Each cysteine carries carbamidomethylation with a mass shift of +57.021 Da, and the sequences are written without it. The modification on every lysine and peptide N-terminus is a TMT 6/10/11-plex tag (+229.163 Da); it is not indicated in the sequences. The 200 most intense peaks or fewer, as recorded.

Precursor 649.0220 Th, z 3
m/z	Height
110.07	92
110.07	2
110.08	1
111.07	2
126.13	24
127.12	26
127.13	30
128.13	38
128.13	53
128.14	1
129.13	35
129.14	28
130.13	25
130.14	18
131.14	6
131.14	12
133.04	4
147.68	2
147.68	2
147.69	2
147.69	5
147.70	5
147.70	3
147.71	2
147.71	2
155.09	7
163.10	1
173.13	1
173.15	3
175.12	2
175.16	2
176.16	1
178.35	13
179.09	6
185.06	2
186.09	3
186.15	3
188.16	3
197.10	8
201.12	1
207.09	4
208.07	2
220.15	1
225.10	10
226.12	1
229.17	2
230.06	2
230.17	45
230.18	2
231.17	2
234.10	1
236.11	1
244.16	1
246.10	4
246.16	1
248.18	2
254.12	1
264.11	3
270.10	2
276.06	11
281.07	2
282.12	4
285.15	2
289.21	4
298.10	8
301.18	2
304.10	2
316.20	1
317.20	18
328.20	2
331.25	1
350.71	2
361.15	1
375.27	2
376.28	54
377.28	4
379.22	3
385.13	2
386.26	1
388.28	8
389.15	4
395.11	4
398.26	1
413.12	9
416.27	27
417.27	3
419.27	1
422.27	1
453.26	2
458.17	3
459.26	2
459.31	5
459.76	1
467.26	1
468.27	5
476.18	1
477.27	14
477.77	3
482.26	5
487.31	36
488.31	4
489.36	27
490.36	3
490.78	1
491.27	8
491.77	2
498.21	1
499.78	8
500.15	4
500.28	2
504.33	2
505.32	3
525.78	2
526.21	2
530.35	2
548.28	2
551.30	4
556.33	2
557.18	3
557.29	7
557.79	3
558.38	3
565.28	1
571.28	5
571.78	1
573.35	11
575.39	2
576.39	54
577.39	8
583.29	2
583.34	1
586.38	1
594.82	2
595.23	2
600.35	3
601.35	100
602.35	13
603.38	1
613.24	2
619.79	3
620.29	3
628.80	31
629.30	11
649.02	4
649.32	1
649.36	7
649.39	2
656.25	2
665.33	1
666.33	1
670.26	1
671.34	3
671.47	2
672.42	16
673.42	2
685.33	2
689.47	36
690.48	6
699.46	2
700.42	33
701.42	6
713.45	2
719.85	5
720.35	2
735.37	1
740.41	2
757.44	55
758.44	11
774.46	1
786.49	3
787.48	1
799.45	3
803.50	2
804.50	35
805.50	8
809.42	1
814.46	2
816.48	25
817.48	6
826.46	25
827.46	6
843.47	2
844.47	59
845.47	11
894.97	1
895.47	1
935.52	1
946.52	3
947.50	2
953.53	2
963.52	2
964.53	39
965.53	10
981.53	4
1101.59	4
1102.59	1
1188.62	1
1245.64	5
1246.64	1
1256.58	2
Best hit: SVANVGSHCDLSLK
Est. probability: 0.99
Other candidates: -
Calculated monoisotopic mass: 1944.0504 Da
Error: -3.2 ppm
Bond coverage: 13 of 13
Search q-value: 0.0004
Protein: Filamin-A (FLNA, P21333)
Organism: Homo sapiens
Residues whose order the peaks leave open: none
Identified fragments: 601.35 b4, 110.07 Imm-H, 844.47 b7, 757.44 b6, 376.28 y1, 576.39 y3, 128.13 reporter, 230.17 cleaved tag, 964.53 y6, 128.13 reporter, 689.47 y4, 487.31 b3, 129.13 reporter, 804.50 y5, 700.42 b5, 628.80 b10++, 127.13 reporter, 129.14 reporter, 489.36 y2, 416.27 b2, 127.12 reporter, 130.13 reporter, 816.48 a7, 826.46 b7-H2O, 126.13 reporter, 130.14 reporter, 317.20 b1, 672.42 a5, 602.35 b4 M+1, 131.14 reporter, 573.35 a4, 845.47 b7 M+1, 629.30 b10++ M+1, 276.06 int. CD, 758.44 b6 M+1, 965.53 y6 M+1, 225.10 int. SH, 413.12 int. HCD, 197.10 int. SH-CO, 298.10 int. HC, 388.28 a2, 577.39 y3 M+1, 491.27 b8++, 805.50 y5 M+1, 649.36 prec+++ M+1, 690.48 y4 M+1, 827.46 b7-H2O M+1, 817.48 a7 M+1, 131.14 reporter, 701.42 b5 M+1, 482.26 b8-H2O++, 459.31 a3, 719.85 b12-H2O++, 1245.64 y9, 571.28 b9++, 1101.59 y7, 289.21 a1, 488.31 b3 M+1, 207.09 int. SH-H2O, 649.02 prec+++, 377.28 y1 M+1, 500.15 int. SHCD, 389.15 int. CDL, 981.53 b8, 133.04 Imm-C(cam), 551.30 y7++, 282.12 int. GSH, 490.36 y2 M+1, 264.11 int. GSH-H2O, 946.52 y6-H2O, 417.27 b2 M+1, 558.38 y3-H2O, 620.29 b10-NH3++, 186.09 int. AN, 786.49 y5-H2O, 619.79 b10-H2O++, 526.21 int. HCDL, 285.15 int. VAN, 673.42 a5 M+1, 720.35 b12-H2O++ M+1, 111.07 Imm-H M+1, 953.53 a8, 270.10 int. HC-CO, 231.17 cleaved tag M+1, 947.50 y6-NH3, 963.52 b8-H2O, 671.47 y4-H2O, 740.41 b6-NH3, 594.82 y8++, 385.13 int. SHC, 685.33 b11++, 491.77 b8++ M+1, 1256.58 b10, 1188.62 y8, 201.12 int. LS, 583.34 b4-H2O, 476.18 int. CDLS, 571.78 b9++ M+1, 173.13 int. LS-CO, 128.14 reporter, 398.26 b2-H2O, 1246.64 y9 M+1, 787.48 y5-NH3, 1102.59 y7 M+1

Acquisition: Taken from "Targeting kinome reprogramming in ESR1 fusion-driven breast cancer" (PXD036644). The study covers Homo sapiens and Mus musculus. Experimental condition: material: patient-derived xenograft tumor; clinical group: ER-positive breast cancer; fraction: 05. Enzyme used for proteolysis: trypsin. These are HCD spectra acquired on LTQ Orbitrap.